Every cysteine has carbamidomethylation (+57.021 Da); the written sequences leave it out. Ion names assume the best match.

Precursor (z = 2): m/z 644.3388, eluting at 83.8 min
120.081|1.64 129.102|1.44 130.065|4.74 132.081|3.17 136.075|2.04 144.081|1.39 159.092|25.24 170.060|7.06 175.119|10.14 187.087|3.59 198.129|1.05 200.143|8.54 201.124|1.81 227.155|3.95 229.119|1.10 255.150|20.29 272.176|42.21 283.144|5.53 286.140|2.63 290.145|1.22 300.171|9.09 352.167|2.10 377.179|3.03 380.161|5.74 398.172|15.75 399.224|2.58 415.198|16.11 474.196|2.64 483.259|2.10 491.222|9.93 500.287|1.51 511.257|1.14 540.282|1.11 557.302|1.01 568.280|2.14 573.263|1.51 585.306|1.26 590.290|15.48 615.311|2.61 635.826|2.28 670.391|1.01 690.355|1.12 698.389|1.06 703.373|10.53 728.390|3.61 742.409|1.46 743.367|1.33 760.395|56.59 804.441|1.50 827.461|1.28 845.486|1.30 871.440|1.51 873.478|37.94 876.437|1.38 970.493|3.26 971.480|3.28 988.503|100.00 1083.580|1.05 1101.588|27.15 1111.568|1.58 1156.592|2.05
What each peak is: 175.119 is y1 | 290.145 is y2 | 377.179 is y3 | 491.222 is y4 | 590.290 is y5 | 703.373 is y6 | 760.395 is y7 | 873.478 is y8 | 988.503 is y9 | 1101.588 is y10 | 300.171 is b2 | 415.198 is b3 | 585.306 is b5 | 698.389 is b6 | 474.196 is y4-NH3 | 573.263 is y5-NH3 | 743.367 is y7-NH3 | 970.493 is y9-H2O | 971.480 is y9-NH3 | 1083.580 is y10-H2O | 272.176 is a2 | 670.391 is a6 | 635.826 is parent-NH3 2+ | 201.124 is int(LD-CO) | 229.119 is int(LD) | 286.140 is int(DLG) | 399.224 is int(LDLG) | 159.092 is imm W
Candidate peptides: {"WLDLGLVNSDR": "high"}
Mods: none; Intensity explained: 77%; Protein match: Myosin-B/C (O00936); Protein positions: 728-738; Taxon: Toxoplasma gondii

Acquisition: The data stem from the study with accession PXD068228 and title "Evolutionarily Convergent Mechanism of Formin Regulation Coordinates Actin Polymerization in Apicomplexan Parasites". Sample species: Toxoplasma gondii ME49. Recorded for this sample: strain: ME49; extract: in-gel tryptic digest. The proteins were cleaved with trypsin. MS/MS acquired on Orbitrap Eclipse.